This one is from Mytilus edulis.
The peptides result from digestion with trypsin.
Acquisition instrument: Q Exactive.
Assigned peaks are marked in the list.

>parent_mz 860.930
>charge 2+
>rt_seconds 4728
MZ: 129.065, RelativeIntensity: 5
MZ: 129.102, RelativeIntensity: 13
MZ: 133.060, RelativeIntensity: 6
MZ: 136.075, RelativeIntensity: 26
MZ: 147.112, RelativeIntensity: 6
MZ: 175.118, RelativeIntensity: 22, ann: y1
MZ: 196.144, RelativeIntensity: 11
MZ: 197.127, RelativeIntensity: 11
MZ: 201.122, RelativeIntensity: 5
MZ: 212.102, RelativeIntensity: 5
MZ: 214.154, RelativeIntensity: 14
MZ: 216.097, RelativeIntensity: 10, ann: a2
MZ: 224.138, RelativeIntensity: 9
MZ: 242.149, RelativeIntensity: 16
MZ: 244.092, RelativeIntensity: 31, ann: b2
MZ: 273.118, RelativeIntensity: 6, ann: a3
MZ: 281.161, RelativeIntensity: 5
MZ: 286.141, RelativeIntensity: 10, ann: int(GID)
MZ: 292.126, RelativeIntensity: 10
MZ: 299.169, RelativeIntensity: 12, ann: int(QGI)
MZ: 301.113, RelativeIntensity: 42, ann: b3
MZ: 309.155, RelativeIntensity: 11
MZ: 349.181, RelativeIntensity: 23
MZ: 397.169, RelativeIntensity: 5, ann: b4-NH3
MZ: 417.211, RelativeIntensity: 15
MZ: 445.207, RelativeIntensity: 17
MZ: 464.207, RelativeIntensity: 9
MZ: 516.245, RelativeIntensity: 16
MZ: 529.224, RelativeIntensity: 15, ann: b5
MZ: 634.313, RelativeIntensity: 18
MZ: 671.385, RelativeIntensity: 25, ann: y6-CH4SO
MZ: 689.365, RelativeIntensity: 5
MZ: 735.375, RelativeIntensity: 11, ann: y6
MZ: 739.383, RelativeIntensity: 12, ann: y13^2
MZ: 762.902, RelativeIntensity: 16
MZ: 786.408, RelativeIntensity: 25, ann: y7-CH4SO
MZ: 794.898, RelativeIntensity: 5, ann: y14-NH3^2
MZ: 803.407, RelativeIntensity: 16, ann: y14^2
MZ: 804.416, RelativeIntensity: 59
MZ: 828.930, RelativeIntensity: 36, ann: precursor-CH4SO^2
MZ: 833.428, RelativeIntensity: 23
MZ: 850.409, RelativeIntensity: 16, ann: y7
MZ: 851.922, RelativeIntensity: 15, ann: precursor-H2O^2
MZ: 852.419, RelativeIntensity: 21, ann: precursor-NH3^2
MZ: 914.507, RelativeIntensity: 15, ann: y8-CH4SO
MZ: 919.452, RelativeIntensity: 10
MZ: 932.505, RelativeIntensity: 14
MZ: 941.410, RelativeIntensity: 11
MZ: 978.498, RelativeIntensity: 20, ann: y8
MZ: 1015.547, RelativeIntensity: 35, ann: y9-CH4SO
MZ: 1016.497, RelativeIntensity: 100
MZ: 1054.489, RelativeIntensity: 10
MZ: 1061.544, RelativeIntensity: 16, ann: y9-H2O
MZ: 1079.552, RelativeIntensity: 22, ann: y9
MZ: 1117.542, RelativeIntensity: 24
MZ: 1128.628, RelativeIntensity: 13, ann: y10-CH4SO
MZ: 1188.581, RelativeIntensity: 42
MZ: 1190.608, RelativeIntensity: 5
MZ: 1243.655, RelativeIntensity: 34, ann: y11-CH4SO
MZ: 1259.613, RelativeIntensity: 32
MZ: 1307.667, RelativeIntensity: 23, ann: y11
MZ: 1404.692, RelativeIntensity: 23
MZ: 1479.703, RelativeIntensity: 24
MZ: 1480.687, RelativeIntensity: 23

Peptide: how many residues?
Residue count: 15.

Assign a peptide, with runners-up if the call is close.
DQGIDITKDTM[+15.9949]ALQR
Match probability: 0.99